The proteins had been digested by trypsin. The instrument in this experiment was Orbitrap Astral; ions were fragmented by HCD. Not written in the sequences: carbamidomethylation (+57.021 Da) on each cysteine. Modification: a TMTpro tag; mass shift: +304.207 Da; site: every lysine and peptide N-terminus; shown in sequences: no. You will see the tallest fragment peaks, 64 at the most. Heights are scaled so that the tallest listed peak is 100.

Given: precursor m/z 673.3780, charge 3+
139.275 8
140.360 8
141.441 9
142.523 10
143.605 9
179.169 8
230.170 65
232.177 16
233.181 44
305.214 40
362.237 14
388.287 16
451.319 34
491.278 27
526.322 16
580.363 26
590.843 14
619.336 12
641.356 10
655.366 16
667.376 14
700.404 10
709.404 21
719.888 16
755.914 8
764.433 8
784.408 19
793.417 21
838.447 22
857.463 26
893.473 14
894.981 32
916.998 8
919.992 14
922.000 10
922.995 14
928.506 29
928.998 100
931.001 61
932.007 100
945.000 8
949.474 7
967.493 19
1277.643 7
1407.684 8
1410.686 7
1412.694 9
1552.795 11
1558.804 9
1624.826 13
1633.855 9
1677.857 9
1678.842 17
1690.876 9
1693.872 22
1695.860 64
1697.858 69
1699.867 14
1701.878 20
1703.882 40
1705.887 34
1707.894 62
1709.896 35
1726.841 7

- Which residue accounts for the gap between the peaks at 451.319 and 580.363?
  The peaks are 129.044 apart, matching glutamate (E) with residue mass 129.043.

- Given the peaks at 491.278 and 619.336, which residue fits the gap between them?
  The residue mass of glutamine (Q) is 128.059, which matches the gap of 128.058.

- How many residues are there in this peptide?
  Residues: 9.

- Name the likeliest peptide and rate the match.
  GEQKEEEEK, 99%

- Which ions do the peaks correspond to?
  y1	451.32
y2	580.36
y3	709.40
y4	838.45
y5	967.49
y6++	700.40
y7++	764.43
b1	362.24
b2	491.28
b3	619.34
b4++	526.32
b5++	590.84
b6++	655.37
b7++	719.89
b8++	784.41
y5-H2O	949.47
y7-NH3++	755.91
precursor-H2O+++	667.38
tag ion	305.21

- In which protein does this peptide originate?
  Neurofilament medium polypeptide (NEFM, P07197), residues 699 to 707.

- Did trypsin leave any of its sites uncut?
  1 in total, after K4.

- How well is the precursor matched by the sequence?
  Expected m/z 673.3789; deviation -1.4 ppm.

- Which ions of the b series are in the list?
  b1, b2, b3, b4, b5, b6, b7 and b8.